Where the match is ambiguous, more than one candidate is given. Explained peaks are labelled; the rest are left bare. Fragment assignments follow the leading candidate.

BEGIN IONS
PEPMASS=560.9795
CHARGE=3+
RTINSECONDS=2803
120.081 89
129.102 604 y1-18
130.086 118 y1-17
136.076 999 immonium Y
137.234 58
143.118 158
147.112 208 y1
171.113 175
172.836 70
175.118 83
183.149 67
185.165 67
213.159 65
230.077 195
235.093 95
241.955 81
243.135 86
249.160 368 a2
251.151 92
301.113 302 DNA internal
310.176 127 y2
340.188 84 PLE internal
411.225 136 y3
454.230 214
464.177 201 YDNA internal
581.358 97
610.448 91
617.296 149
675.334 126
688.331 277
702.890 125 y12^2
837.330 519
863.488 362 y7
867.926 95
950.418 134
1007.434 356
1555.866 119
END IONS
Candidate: LYDNAIKPLEITYK 0.90
Modified residues: none
Monoisotopic mass: 1679.9134 Da
Precursor error: +1.9 ppm
Share of listed intensity explained: 51%
Protein match: Sarcalumenin (LOC103507509, A0A1S3CY59)
Position in protein: 375-388
Species: Diaphorina citri

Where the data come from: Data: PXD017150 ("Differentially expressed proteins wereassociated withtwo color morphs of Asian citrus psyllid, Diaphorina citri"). Sample species: Diaphorina citri. For digestion, trypsin was used. The instrument was Q Exactive.